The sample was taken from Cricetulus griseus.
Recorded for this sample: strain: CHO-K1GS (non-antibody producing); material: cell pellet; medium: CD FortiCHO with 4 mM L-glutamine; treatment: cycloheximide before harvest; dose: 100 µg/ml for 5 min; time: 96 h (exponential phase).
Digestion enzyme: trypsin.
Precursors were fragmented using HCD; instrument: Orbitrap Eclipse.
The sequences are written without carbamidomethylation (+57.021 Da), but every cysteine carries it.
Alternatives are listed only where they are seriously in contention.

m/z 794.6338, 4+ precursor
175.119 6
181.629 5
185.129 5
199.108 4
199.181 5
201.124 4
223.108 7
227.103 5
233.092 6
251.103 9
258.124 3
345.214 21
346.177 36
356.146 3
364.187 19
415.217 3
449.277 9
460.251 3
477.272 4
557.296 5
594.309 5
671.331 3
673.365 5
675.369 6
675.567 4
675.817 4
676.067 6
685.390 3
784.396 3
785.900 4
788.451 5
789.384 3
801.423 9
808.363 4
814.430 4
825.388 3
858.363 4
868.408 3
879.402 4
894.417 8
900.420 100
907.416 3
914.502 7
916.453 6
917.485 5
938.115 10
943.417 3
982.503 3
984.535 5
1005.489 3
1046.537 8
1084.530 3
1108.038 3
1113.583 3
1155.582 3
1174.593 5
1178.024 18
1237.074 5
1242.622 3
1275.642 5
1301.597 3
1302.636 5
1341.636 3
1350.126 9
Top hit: YSLIPEEEEEEKEEAKEEGIEKPDPTK (99%)
Modified residues: none; Chemical formula: C137H215N31O55; Monoisotopic mass: 3174.4980 Da; Error: +2.6 ppm; Residues whose order the peaks leave open: Y1-S2, E9-E13, E14-K16, G19-I20, P23-D24, P25-K27
Labelled peaks: 345.21 [y3] | 557.30 [y5] | 685.39 [y6] | 814.43 [y7] | 984.54 [y9] | 1113.58 [y10] | 1242.62 [y11] | 785.90 [y14²⁺] | 1108.04 [y19²⁺] | 1237.07 [y21²⁺] | 1301.60 [y22²⁺] | 1350.13 [y23²⁺] | 900.42 [y23³⁺] | 938.12 [y24³⁺] | 251.10 [b2] | 364.19 [b3] | 477.27 [b4] | 233.09 [b2-H2O] | 346.18 [b3-H2O] | 223.11 [a2] | 449.28 [a4] | 199.11 [int. PT] | 201.12 [int. SL] | 227.10 [int. PE] | 356.15 [int. PEE]